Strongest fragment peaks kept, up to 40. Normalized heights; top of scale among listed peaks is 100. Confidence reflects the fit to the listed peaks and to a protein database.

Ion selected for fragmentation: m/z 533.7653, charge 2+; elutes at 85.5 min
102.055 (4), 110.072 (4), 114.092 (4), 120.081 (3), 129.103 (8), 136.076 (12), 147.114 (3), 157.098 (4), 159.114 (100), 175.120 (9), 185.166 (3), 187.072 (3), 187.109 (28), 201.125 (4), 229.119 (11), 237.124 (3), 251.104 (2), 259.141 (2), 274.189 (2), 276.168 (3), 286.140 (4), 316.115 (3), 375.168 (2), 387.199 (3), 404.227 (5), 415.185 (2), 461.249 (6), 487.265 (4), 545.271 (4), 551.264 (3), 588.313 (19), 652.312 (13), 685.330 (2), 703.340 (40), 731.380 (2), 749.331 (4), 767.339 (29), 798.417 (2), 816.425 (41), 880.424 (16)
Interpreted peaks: 159.114: a2, 816.425: y7-CH4SO, 703.340: y6-CH4SO, 767.339: y6, 187.109: b2, 588.313: y5-CH4SO, 880.424: y7, 652.312: y5, 229.119: int(ID), 175.120: y1, 404.227: y3, 201.125: int(ID-CO), 749.331: y6-H2O, 487.265: y4-CH4SO, 551.264: y4, 276.168: y2, 387.199: y3-NH3, 259.141: y2-NH3, 375.168: y6-H2O 2+
Proposed sequence: SVIDTM[Oxidation]QTR
Probability correct: 99%
Modified residues: oxidation on M6
Molecular formula: C42H75N13O17S
Calculated mass: 1065.5125 Da
Matched intensity: 80%
Cleavages seen: 7 of 8
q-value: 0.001

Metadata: Sample conditions: organism: human gut metagenome; material: feces; clinical group: healthy. Digest: trypsin. The mass spectrometer used was orbitrap, with HCD as the fragmentation method.